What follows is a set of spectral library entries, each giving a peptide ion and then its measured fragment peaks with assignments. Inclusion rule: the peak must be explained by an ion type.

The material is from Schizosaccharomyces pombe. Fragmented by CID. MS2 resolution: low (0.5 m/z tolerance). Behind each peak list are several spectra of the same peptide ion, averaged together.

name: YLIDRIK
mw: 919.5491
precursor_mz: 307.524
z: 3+
136.10   12 <imm. Y>
147.10   3 <y1>
208.80   3 <y3²⁺>
249.20   34 <a2>
260.20   2 <y2>
266.30   6 <y4²⁺>
277.30   14 <b2>
322.90   100 <y5²⁺>
379.50   83 <y6²⁺>
531.30   11 <y4>
532.30   3 <y4 iso1>
$$$$
Conf.: high, 99%

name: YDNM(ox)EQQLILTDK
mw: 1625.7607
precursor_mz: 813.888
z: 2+
262.10   15 <y2>
363.20   39 <y3>
375.10   9 <b3-H2O>
476.30   100 <y4>
477.40   11 <y4 iso1>
589.30   40 <y5>
675.10   32 <y11²⁺>
702.50   17 <y6>
703.50   8 <y6 iso1>
779.30   13 <b6-H2O>
830.50   8 <y7>
908.50   6 <b7-NH3>
941.50   7 <y8-NH3>
1021.30   14 <b8-NH3>
1070.50   7 <y9-NH3>
1087.60   40 <y9>
1133.50   28 <b9-H2O>
1234.50   14 <y10>
1264.60   14 <b10>
$$$$
Conf.: high, 99%

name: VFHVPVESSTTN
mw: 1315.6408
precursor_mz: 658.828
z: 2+
234.00   26 <y2>
384.20   58 <b3>
422.30   20 <y4>
483.20   100 <b4>
484.20   25 <b4 iso1>
509.20   47 <y5>
510.30   21 <y5 iso1>
609.50   26 <y11²⁺>
620.20   27 <y6-H2O>
679.30   53 <b6>
808.40   85 <b7>
809.50   42 <b7 iso1>
834.40   73 <y8>
835.60   28 <y8 iso1>
895.50   56 <b8>
982.60   30 <b9>
1065.50   31 <b10-H2O>
1083.50   61 <b10>
1084.60   22 <b10 iso1>
1184.60   38 <b11>
1185.60   28 <b11 iso1>
$$$$
Conf.: high, 99%

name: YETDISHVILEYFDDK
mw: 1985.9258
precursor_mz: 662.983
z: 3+
262.10   3 <y2>
265.10   6 <a2>
293.10   8 <b2>
524.30   5 <y4>
586.40   4 <b10²⁺>
622.40   2 <b5>
640.00   3 <y10²⁺>
651.30   23 <b11²⁺>
683.40   4 <y11²⁺>
687.30   12 <y5>
688.40   4 <y5 iso1>
732.40   4 <b12²⁺>
740.00   8 <y12²⁺>
797.70   10 <y13²⁺>
798.30   4 <y6-H2O>
816.30   12 <y6>
817.40   4 <y6 iso1>
848.10   100 <y14²⁺>
929.40   17 <y7>
930.40   7 <y7 iso1>
945.40   4 <b8>
1042.60   7 <y8>
1043.50   4 <y8 iso1>
1058.50   4 <b9>
$$$$
Conf.: high, 99%